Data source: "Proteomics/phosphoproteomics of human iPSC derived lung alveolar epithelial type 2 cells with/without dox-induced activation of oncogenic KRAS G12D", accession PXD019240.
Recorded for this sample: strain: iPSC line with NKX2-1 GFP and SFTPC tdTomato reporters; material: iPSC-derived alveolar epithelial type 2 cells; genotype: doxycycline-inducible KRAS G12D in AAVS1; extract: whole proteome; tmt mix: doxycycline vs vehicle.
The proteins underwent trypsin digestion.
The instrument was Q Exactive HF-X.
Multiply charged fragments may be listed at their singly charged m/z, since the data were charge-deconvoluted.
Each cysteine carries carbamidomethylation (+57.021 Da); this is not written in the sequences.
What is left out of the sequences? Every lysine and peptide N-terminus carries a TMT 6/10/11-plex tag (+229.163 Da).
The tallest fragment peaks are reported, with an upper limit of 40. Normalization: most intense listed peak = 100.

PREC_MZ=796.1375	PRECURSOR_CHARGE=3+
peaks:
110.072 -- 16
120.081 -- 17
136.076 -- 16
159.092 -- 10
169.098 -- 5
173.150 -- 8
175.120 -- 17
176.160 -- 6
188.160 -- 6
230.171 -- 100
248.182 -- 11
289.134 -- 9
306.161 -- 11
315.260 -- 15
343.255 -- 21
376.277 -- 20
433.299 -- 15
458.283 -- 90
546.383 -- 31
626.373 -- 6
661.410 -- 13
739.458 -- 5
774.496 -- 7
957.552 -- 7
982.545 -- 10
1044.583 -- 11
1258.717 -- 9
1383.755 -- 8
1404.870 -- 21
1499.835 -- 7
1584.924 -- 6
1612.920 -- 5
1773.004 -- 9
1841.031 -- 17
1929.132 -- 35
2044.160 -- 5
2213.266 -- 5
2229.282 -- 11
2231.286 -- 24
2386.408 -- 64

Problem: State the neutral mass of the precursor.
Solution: 2385.391 Da; that is (m/z − 1.00728) times 3.

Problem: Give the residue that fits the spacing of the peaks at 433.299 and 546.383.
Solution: For a gap of 113.084, the match is leucine or isoleucine (L/I), with residue mass 113.084.

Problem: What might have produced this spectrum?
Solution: LDPALQDKCLIDLGK
How sure: near certain

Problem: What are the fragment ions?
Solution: 376.277 y1+ | 433.299 y2+ | 546.383 y3+ | 661.410 y4+ | 774.496 y5+ | 1404.870 y8+ | 1929.132 y13+ | 2044.160 y14+ | 343.255 b1+ | 458.283 b2+ | 626.373 b4+ | 739.458 b5+ | 982.545 b7+ | 1499.835 b9+ | 1612.920 b10+ | 1841.031 b12+ | 315.260 a1+ | 1584.924 a10+ | 2386.408 p+ | 169.098 internal PA | 230.171 cleaved tag

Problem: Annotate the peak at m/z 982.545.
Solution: Peak at m/z 982.545, assigned b7+: the first 7 residues (LDPALQD), charge 1+.

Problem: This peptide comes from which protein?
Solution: Golgi apparatus protein 1 (GLG1, Q92896), residues 631 to 645.